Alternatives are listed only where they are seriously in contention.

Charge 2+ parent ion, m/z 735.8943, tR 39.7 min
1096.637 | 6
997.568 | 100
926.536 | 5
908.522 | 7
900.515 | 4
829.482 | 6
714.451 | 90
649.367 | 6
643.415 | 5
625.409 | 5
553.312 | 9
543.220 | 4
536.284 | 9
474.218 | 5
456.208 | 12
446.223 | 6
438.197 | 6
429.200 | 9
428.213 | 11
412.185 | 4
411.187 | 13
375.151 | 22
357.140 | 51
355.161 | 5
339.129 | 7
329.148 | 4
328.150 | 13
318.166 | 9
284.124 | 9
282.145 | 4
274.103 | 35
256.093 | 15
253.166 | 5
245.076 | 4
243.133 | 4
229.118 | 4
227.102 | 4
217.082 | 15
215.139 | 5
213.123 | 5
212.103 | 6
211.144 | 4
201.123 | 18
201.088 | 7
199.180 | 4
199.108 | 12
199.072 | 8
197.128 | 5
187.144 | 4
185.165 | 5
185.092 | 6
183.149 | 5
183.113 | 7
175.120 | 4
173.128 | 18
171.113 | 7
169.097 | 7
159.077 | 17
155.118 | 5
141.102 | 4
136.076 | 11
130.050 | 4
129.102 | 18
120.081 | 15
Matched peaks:
141.102,internal-PA-CO
159.077,b2
169.097,internal-PA
173.128,internal-TV-CO
183.113,internal-TV-H2O
197.128,internal-VP
199.072,internal-DT-H2O
201.088,y2-H2O
201.123,internal-TV
215.139,internal-IE-CO
217.082,internal-DT
229.118,internal-DI
243.133,internal-IE
256.093,b3-H2O
274.103,b3
284.124,internal-PAD
357.140,b4-H2O
375.151,b4
446.223,a5
456.208,b5-H2O
474.218,b5
553.312,internal-PADIR
714.451,y6
829.482,y7
900.515,y8
997.568,y9
1096.637,y10
Peptide: TGDTVPADIRIIEA (confident, 99%)
Monoisotopic mass: 1469.7726 Da
Cleavages seen: 7 of 13
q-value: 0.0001
Specificity: one end was not made by the enzyme
Order taken from the database: T1-G2, I9-A14

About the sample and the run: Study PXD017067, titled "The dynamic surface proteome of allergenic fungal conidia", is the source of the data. Sample conditions: organism: Alternaria alternata; material: resting conidia. Digest: trypsin. The instrument was Q Exactive.